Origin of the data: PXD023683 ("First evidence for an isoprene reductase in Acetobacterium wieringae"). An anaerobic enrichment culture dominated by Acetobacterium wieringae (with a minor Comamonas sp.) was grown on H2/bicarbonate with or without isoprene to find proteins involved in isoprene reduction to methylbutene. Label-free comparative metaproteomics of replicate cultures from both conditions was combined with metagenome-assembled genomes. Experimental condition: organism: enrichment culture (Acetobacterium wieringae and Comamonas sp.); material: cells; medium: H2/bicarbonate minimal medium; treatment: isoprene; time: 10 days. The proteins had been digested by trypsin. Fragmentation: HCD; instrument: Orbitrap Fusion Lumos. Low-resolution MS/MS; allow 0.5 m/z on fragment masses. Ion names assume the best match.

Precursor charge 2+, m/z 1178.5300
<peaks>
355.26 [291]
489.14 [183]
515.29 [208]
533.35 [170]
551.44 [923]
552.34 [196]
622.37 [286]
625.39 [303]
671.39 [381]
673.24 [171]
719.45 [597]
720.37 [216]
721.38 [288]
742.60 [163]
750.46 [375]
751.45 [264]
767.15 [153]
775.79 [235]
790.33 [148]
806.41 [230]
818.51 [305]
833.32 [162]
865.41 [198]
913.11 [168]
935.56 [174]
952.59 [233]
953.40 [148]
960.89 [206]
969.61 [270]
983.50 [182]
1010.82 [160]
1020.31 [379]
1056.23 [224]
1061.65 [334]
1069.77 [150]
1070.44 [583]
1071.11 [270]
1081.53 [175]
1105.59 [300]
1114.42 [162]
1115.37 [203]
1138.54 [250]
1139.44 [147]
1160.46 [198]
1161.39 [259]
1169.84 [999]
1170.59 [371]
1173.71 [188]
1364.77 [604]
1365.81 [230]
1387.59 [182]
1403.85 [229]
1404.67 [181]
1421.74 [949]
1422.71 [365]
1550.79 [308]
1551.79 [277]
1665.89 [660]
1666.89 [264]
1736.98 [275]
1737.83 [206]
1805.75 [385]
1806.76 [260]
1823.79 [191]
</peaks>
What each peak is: 1169.84 is precursor-H2O++, 1421.74 is y14, 551.44 is y5, 1665.89 is y16, 1364.77 is y13, 1070.44 is y21++, 1805.75 is b18, 1020.31 is y20++, 750.46 is y7, 1422.71 is y14 13C, 1550.79 is y15, 1105.59 is b22++, 355.26 is y3, 622.37 is y6, 1551.79 is y15 13C, 1736.98 is y17, 969.61 is y19++, 1666.89 is y16 13C, 1806.76 is b18 13C, 1138.54 is y11, 952.59 is y9, 1365.81 is y13 13C, 806.41 is b8, 515.29 is b5-H2O, 1737.83 is y17 13C, 865.41 is y8, 552.34 is y5 13C, 1823.79 is y18, 1387.59 is b14-NH3, 1081.53 is y10, 935.56 is y9-NH3, 673.24 is b7-H2O, 533.35 is b5 or y5-H2O, 953.40 is y9 13C, 1139.44 is y11 13C
Shortlist:
- SETTNSADEGPEGESDKAPVHAK 99%
PTMs: none
Explained intensity: 63%
Bond coverage: 18 of 22
Measured neutral mass: 2355.045 Da
Residues the ladder does not order: S1-E2, P11-E12, P19-V20, H21-A22